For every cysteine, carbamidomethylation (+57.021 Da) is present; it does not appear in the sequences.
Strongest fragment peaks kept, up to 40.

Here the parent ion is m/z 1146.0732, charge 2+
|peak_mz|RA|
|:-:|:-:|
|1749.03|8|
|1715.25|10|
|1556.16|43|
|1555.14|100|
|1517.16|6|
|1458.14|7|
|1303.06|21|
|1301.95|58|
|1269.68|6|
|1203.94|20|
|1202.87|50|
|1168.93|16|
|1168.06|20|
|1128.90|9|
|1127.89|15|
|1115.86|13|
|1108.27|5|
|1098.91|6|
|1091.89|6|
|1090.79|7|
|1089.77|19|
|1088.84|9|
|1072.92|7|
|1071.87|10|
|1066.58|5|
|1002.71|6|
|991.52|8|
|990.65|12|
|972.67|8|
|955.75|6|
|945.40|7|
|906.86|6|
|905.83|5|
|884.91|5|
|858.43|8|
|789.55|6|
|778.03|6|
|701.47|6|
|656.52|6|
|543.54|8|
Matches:
* SSVESSCPGVVSCADLLALIAR - 99%
Modifications: only the fixed ones | Formula: C95H163N27O34S2 | Calculated mass: 2290.1297 Da | Mass error: +0.9 ppm | Matched intensity: 75% | Bonds covered: 11 of 21 | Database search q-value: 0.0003 | Residues whose order the peaks leave open: S1-E4, G9-V10, D15-L16, A18-R22
Fragment ions: {"y(15)": 1555.14, "y(12)": 1301.95, "y(11)": 1202.87, "y(15)+i": 1556.16, "y(12)+i": 1303.06, "y(11)+i": 1203.94, "b(11)": 1089.77, "y(10)": 1115.86, "b(10)": 990.65, "y(16)": 1715.25, "y(5)": 543.54, "b(10)-H2O": 972.67, "b(10)+i": 991.52, "y(16)^2": 858.43, "b(17)": 1749.03, "b(11)+i": 1090.79, "y(18)^2": 945.40, "y(14)": 1458.14, "y(6)": 656.52, "y(15)^2": 778.03, "y(10)-NH3": 1098.91, "y(9)": 955.75, "y(8)": 884.91}

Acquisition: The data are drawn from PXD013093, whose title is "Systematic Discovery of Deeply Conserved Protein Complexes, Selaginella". The biological material was derived from Selaginella moellendorffii. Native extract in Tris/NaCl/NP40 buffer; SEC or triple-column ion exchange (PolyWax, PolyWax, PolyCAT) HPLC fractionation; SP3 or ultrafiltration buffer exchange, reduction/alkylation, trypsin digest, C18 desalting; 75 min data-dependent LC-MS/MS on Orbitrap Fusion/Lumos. Recorded for this sample: run type: fraction series; material: green tissue; extract: native protein extract, size exclusion chromatography; fraction: SEC fraction 30. Digestion protease: trypsin. Spectrometer: Orbitrap Fusion Lumos. MS2 resolution: low (0.5 m/z tolerance).